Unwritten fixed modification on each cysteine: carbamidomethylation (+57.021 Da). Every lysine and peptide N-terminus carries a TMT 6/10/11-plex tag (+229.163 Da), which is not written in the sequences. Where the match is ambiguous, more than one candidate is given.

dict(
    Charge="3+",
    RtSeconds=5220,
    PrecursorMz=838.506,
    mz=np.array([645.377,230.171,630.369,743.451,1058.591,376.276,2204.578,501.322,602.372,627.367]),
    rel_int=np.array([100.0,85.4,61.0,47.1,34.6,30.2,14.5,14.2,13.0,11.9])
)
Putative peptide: GTIEILSDVQLIKPGDK [90%]
Elemental formula: C105[13C]12H200N23[15N]3O33
Explained intensity: 96%
Protein's organism: Danio rerio
Observed mass: 2512.496 Da
Order not fixed by the main ion series: G1-I3, L6-D8, V9-K13, P14-D16
What each peak is: cleaved tag at 230.171, y1 at 376.276, b3 at 501.322, a4 at 602.372, y4-18 at 627.367, b4 at 630.369, y4 at 645.377, b5 at 743.451, b8 at 1058.591

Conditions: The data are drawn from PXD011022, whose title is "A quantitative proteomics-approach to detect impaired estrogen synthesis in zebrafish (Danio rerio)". The sample originates from Danio rerio. Conditions of this sample: material: liver; time: 21 days exposure. Proteins were digested with trypsin. Source instrument: Q Exactive.